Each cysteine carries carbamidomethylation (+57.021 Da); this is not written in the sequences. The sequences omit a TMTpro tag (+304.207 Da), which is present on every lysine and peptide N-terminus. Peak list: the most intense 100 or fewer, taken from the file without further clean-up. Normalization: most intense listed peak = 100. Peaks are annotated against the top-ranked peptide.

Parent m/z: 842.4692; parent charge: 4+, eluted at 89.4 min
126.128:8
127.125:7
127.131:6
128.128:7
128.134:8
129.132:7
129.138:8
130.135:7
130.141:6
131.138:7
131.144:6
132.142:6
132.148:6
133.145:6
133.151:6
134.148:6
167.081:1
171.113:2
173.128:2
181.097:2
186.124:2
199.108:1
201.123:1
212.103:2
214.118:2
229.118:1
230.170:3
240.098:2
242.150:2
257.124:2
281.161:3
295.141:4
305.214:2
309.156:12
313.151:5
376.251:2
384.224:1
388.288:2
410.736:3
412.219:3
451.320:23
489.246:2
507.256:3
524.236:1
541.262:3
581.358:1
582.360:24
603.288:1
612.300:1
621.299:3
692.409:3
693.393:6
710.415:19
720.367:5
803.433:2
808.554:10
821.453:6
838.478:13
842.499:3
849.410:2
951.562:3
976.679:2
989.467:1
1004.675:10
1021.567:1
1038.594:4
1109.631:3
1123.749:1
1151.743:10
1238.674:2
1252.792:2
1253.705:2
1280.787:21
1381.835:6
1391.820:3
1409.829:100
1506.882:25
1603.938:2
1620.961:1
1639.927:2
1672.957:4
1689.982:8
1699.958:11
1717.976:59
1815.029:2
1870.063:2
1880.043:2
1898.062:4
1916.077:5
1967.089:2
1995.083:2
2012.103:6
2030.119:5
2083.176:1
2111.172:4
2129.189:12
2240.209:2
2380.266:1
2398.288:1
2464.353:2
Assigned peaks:
y1 451.32
y2 582.36
y3 710.42
y4 838.48
y5 951.56
y6 1038.59
y7 1109.63
y8 1238.67
b1 376.25
b2 808.55
b4 1004.68
b5 1151.74
b6 1280.79
b7 1409.83
b8 1506.88
b9 1603.94
b10 1717.98
b11 1815.03
b12 1916.08
b13 2030.12
b14 2129.19
y3-H2O 692.41
y3-NH3 693.39
y4-NH3 821.45
y6-NH3 1021.57
b7-H2O 1391.82
b10-H2O 1699.96
b12-H2O 1898.06
b13-H2O 2012.10
b14-H2O 2111.17
b15-H2O 2240.21
b17-H2O 2398.29
a4 976.68
a5 1123.75
a6 1252.79
a7 1381.84
a10 1689.98
PT-CO internal 171.11
SL-CO internal 173.13
PT-H2O internal 181.10
NV-CO internal 186.12
PT internal 199.11
SL internal 201.12
PN internal 212.10
NV internal 214.12
VE internal 229.12
LQ internal 242.15
QQ internal 257.12
NPT-H2O internal 295.14
PPN internal 309.16
NPT internal 313.15
PTNV internal 412.22
PPNPT internal 507.26
PTNVE internal 541.26
PTNVEA internal 612.30
PPNPTN internal 621.30
cleaved tag 305.21
reporter 126.13
reporter 127.13
reporter 127.13
reporter 128.13
reporter 128.13
reporter 129.13
reporter 129.14
reporter 130.14
reporter 130.14
reporter 131.14
reporter 131.14
reporter 132.14
reporter 132.15
reporter 133.15
reporter 133.15
reporter 134.15
Putative peptide: AKPVFEEPPNPTNVEASLQQMK
Probability: 0.99
Chemical formula: C132[13C]21H247N31[15N]6O44S | Error: +0.1 ppm | Share of listed intensity explained: 91% | Bonds covered: 20 of 21 | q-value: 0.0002 | Source protein: Tropomodulin-2 (Tmod2, P70566) | Residues: 172-193 | Protein's organism: Rattus norvegicus

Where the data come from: This one is from Rattus norvegicus. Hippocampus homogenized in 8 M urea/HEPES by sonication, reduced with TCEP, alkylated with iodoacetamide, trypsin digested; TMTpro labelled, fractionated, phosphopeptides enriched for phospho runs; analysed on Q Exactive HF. The sample: material: hippocampus; time: young adult (8 weeks old at start); tmt mix: ethanol gavage and water gavage rats; fraction: 6. The peptides come from proteins digested with trypsin. For these measurements the instrument was Q Exactive HF.